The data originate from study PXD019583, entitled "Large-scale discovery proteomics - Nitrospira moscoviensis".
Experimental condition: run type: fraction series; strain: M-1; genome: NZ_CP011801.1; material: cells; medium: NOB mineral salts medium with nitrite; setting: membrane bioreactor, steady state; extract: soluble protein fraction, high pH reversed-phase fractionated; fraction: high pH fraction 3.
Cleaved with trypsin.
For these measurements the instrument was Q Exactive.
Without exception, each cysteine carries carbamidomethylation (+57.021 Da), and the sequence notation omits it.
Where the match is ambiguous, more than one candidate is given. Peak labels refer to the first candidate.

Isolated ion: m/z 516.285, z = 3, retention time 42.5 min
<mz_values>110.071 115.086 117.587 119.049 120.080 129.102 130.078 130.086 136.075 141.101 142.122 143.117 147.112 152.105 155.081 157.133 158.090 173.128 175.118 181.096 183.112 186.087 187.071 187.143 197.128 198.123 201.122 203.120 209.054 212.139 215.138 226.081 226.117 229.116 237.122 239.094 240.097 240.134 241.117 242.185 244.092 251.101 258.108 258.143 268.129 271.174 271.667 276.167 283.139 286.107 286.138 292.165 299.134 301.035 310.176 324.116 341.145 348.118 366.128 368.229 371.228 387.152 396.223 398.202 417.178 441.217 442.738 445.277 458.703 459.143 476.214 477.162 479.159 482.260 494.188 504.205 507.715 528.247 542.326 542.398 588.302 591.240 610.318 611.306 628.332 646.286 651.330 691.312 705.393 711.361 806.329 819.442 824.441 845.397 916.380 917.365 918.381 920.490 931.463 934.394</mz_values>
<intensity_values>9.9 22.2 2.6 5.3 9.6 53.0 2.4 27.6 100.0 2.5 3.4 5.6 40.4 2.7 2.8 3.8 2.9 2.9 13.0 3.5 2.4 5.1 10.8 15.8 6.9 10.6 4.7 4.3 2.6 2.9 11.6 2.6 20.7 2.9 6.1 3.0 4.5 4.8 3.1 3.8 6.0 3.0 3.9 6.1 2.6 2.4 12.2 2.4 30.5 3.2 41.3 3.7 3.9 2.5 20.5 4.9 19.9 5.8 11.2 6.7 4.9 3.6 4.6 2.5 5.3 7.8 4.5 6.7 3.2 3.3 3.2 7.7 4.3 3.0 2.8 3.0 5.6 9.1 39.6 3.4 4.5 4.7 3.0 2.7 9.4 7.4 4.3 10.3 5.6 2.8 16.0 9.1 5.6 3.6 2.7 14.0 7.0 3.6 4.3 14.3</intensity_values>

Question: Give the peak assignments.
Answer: y1 +K = 147.112, y4 +GQI = 445.277, y5 +P = 542.326, y5^2+ = 271.667, y6 +Y = 705.393, b2 +KI = 242.185, b3 +E = 371.228, b5 +QE = 628.332, y1-18 = 129.102, y1-17 = 130.086, b4-17 = 482.260, b5-18 = 610.318, b5-17 = 611.306, b7-18 = 824.441, int PGQ = 283.139, int EQE = 387.152, int PGQI = 396.223, immonium Y = 136.075

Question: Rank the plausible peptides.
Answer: {"KIEQELTYPGQIK": "99%"}

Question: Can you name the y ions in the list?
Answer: y1, y4, y5 and y6.